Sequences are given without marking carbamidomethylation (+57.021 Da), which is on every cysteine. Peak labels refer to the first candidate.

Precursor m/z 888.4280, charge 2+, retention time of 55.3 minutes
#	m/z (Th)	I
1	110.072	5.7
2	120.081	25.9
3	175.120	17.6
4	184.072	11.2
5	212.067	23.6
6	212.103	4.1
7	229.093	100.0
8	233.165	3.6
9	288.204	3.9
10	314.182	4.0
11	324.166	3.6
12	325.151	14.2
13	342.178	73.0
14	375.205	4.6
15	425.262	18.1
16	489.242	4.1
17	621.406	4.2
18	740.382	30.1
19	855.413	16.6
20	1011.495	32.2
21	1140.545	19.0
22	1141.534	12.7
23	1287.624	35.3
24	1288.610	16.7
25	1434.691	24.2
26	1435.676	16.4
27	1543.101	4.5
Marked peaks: 110.072 imm. H; 120.081 imm. F; 175.120 y1; 212.067 b2-NH3; 229.093 b2; 288.204 y2; 314.182 a3; 324.166 b3-H2O; 325.151 b3-NH3; 342.178 b3; 375.205 internal NLF; 425.262 y3; 489.242 b4; 740.382 y5; 855.413 y6; 1011.495 y8; 1140.545 y9; 1287.624 y10; 1434.691 y11
Sequences that fit: {"NNLFFEGVDWEHIR": "99%"}
Calculated mass: 1774.8427 Da | Precursor mass error: -0.7 ppm | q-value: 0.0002 | From protein: Serine/threonine-protein kinase 38 (Stk38, Q91VJ4) | Protein's organism: Mus musculus | Order not shown by the fragments: G7-V8, W10-E11

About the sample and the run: Sample source (organism): Mus musculus. Conditions of this sample: material: embryonic stem cells; silac mix: Tet1 FLAG IP (light) vs empty vector IP (heavy). The digesting enzyme was trypsin. Instrument: LTQ Orbitrap Velos, HCD.